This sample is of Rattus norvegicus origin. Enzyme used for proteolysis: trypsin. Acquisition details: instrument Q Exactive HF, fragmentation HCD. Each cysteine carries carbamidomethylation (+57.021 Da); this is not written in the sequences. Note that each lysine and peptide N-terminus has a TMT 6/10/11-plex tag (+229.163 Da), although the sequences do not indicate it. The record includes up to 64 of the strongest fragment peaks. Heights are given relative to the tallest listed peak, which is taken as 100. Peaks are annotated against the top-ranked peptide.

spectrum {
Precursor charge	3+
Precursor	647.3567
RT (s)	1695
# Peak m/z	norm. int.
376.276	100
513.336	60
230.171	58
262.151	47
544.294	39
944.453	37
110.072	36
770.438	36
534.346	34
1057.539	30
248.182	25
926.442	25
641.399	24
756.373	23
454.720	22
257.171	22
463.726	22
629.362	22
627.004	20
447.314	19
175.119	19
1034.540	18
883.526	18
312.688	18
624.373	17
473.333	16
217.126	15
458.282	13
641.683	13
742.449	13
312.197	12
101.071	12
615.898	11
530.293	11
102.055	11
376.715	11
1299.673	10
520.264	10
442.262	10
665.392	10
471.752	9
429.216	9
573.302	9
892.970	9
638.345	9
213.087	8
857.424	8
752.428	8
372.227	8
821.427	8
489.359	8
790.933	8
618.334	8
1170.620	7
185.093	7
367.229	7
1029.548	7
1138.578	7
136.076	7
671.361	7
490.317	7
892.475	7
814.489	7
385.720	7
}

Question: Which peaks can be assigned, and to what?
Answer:
mz,ion
101.071,Q immonium
102.055,E immonium
110.072,H immonium
185.093,internal-PD-28
213.087,internal-PD
230.171,cleaved tag
257.171,y2^2+
312.688,y3-17^2+
376.276,y1
376.715,y4-18^2+
385.720,y4^2+
442.262,y5^2+
513.336,y2
544.294,b3
624.373,y3-17
641.399,y3
641.683,parent-17^3+
752.428,y4-18
756.373,b5
770.438,y4
857.424,b6
883.526,y5
926.442,b7-18
944.453,b7
1029.548,a8
1057.539,b8
1170.620,b9
1299.673,b10

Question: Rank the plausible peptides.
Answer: GQEPDTSLLEQHK (confident)

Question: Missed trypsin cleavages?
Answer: The peptide contains none.